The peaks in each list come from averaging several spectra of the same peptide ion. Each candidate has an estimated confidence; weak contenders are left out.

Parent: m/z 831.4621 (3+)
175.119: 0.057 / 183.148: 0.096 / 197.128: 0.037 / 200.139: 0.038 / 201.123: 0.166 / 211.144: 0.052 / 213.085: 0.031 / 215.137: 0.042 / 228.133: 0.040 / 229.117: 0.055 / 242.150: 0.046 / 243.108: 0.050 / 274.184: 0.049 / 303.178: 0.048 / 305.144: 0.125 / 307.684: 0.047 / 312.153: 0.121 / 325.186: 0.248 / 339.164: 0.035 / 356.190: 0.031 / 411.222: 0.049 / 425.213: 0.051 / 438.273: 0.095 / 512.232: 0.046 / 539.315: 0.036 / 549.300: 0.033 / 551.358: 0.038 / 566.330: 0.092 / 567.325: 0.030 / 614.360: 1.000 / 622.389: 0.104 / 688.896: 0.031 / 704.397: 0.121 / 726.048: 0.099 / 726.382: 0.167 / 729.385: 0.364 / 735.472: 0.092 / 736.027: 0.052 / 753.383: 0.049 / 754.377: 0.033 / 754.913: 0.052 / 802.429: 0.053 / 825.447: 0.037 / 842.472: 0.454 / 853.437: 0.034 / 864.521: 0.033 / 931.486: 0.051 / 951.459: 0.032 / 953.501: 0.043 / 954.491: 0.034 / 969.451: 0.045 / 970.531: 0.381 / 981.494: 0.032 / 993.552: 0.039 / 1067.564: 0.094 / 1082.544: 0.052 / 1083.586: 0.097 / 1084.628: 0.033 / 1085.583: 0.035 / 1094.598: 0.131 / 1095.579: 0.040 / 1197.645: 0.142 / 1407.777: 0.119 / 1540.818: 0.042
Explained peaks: y1 175.119, y2 303.178, y5 614.360, y5++ 307.684, y6 729.385, y7 842.472, y8 970.531, y10 1197.645, y12 1407.777, y12++ 704.397, y13++ 754.913, b2 229.117, b10 1085.583, y6-H2O++ 356.190, y8-NH3 953.501, b3-H2O 312.153, b4-H2O 411.222, b8-H2O 853.437, b10-H2O 1067.564, a2 201.123, prec-H2O+++ 825.447, PL-CO internal 183.148, LT-H2O internal 197.128, LN-CO internal 200.139, PL internal 211.144, DP internal 213.085, LT internal 215.137, LN internal 228.133, LQ internal 242.150, NQ internal 243.108, PLN internal 325.186, PLNL internal 438.273, PLNLQ internal 566.330, PLNLQ internal iso1 567.325, y8-NH3 iso1 954.491
Top candidate: EVTVNQSLLTPLNLQIDPTIQR 99%
Formula: C109H186N30O36
Intensity explained: 72%
Organism: Homo sapiens

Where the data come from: Sample: Homo sapiens. Fragmentation type: HCD.